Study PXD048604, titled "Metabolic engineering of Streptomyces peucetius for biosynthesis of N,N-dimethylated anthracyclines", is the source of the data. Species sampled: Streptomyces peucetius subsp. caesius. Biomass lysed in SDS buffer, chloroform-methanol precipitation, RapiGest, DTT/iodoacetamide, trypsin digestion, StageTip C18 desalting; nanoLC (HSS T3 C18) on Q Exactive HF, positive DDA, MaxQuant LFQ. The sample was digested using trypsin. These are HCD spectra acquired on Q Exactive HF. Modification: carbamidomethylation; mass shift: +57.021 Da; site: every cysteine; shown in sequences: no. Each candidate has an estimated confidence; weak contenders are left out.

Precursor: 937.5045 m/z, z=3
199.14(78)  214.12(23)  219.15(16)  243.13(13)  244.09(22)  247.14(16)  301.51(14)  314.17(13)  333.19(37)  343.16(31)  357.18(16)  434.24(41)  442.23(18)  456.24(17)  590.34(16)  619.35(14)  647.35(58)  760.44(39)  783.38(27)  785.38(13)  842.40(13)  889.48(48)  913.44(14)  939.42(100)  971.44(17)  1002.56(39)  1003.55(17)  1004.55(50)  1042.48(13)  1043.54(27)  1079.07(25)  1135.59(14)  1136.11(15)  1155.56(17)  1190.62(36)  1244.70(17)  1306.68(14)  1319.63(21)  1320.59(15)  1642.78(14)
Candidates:
  VVVNELAGTTRDPVDELIELGGVTWK - likely, 65%
  VVVNEIAGTTRDPVDELIELGGVTWK - unlikely, 25%
Neutral mass: 2809.492 Da
Fragment matches for the first candidate:
199.14(78)[b_2]  214.12(23)[int VN]  219.15(16)[?]  243.13(13)[int EL]  244.09(22)[int NE]  247.14(16)[?]  301.51(14)[?]  314.17(13)[?]  333.19(37)[y_2]  343.16(31)[int VNE]  357.18(16)[int NEL]  434.24(41)[y_3]  442.23(18)[int VVNE]  456.24(17)[int VNEL]  590.34(16)[y_5]  619.35(14)[?]  647.35(58)[y_6]  760.44(39)[y_7]  783.38(27)[?]  785.38(13)[?]  842.40(13)[?]  889.48(48)[y_8]  913.44(14)[?]  939.42(100)[?]  971.44(17)[?]  1002.56(39)[y_9]  1003.55(17)[?]  1004.55(50)[?]  1042.48(13)[?]  1043.54(27)[y_19++]  1079.07(25)[y_20++]  1135.59(14)[?]  1136.11(15)[?]  1155.56(17)[?]  1190.62(36)[?]  1244.70(17)[y_11]  1306.68(14)[y_24++]  1319.63(21)[?]  1320.59(15)[?]  1642.78(14)[?]
Probably mixed in: ALEGDAEWGQTVLDLMK, 2+, precursor 938.46. Ions: 314.17 b_3 | 619.35 y_5 | 1004.55 y_9 | 1190.62 y_10